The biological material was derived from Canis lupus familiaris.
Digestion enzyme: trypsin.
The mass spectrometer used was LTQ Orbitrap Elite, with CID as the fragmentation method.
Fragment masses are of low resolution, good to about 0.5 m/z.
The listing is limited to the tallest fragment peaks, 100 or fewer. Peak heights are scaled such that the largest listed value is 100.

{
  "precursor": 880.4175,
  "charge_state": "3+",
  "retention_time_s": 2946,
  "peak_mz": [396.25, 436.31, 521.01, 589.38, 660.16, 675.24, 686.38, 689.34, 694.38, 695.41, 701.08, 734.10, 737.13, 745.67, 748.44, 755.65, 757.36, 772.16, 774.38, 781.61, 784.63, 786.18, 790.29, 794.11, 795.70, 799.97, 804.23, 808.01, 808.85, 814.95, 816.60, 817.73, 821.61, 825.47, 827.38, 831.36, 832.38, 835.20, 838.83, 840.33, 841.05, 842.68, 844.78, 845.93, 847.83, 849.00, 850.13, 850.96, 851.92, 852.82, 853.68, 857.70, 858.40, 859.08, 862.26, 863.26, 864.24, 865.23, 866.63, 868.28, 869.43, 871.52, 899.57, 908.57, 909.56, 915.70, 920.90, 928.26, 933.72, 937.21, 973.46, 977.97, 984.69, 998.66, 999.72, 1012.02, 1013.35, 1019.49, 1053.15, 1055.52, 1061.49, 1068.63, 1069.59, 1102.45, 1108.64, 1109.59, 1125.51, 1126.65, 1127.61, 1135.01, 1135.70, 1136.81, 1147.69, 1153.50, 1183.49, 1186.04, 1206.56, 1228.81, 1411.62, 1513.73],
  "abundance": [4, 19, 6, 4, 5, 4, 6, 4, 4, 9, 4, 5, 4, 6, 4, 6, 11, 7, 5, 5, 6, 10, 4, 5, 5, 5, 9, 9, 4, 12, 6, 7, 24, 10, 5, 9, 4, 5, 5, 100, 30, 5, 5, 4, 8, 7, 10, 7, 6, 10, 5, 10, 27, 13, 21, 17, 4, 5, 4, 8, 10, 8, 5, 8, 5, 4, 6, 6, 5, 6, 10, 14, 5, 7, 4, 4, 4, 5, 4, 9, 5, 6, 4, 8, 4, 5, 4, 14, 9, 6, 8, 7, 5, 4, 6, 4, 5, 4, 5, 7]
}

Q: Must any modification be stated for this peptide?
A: Yes, report carbamidomethylation on C10 and trioxidation on C19.

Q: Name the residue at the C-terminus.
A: R, that is, arginine.

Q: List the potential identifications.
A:
* LLEGEEQRLC(+57.02)EGVGAVNVC(+47.98)VSSSR, 0.90

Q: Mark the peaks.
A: y4 at 436.31 | y6 at 686.38 | b13(2+) at 757.36 | b14(2+) or y15(2+) at 786.18 | b15(2+) at 821.61 | y17(2+) at 920.90 | b18(2+) at 977.97 | b9 at 1068.63 | y11 at 1126.65 | y11 M+1 at 1127.61 | y14 at 1411.62 | b13 at 1513.73